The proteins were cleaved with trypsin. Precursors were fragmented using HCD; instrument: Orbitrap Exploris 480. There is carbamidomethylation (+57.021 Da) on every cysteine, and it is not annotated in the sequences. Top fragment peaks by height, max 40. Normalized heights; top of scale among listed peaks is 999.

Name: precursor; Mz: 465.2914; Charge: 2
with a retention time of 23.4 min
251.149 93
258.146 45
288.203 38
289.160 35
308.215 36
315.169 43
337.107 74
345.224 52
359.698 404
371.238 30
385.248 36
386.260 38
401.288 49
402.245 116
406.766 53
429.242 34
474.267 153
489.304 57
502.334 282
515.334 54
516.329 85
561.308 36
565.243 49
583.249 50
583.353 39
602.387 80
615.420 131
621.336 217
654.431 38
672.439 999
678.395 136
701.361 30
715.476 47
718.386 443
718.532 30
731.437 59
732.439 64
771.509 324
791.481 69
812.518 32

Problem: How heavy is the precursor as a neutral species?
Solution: First m/z − 1.00728, then × 2: 928.568 Da.

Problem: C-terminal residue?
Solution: Arginine (R).

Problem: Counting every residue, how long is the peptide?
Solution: 9 amino acid residues.

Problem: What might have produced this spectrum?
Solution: SAVGLTLIR, probability 99%

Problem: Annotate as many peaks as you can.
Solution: y6 = 672.44, y7 = 771.51, y4 = 502.33, y5 = 615.42, y3 = 401.29, b3 = 258.15, b4 = 315.17, y2 = 288.20, y7²⁺ = 386.26, y6-H2O = 654.43, GLTL internal = 385.25, y5²⁺ = 308.22